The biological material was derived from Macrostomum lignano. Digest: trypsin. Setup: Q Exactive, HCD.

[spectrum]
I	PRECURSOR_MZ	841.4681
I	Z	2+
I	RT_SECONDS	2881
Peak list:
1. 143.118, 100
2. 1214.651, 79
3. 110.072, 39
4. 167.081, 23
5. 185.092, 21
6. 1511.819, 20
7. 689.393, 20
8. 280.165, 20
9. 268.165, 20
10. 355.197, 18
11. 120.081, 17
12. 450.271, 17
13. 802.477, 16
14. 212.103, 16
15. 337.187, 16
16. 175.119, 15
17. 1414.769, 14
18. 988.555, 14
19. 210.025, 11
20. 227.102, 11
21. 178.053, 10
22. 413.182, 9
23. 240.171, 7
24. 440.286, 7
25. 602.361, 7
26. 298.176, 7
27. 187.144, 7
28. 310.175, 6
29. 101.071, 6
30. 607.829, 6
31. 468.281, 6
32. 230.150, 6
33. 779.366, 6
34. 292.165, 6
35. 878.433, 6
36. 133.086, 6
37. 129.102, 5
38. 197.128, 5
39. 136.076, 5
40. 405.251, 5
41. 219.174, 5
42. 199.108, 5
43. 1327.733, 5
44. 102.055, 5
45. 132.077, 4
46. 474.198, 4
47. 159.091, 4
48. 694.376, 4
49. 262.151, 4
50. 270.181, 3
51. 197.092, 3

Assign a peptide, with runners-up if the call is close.
[Carbamidomethyl]-IPSLPEWLSGSIVAR (confidence 85%)

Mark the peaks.
102.06 imm(E) | 143.12 a1 | 159.09 imm(W) | 167.08 internal PS-H2O | 175.12 y1 | 185.09 internal PS | 199.11 internal PE-CO | 227.10 internal PE | 240.17 a2 | 268.17 b2 | 280.17 internal PSL-H2O | 298.18 internal PSL | 337.19 b3-H2O | 355.20 b3 | 413.18 internal PEW | 440.29 a4 | 450.27 b4-H2O | 468.28 b4 | 602.36 y6 | 607.83 y11^2 | 689.39 y7 | 694.38 b6 | 802.48 y8 | 988.56 y9 | 1214.65 y11 | 1327.73 y12 | 1414.77 y13 | 1511.82 y14

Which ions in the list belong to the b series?
b2, b3, b4 and b6.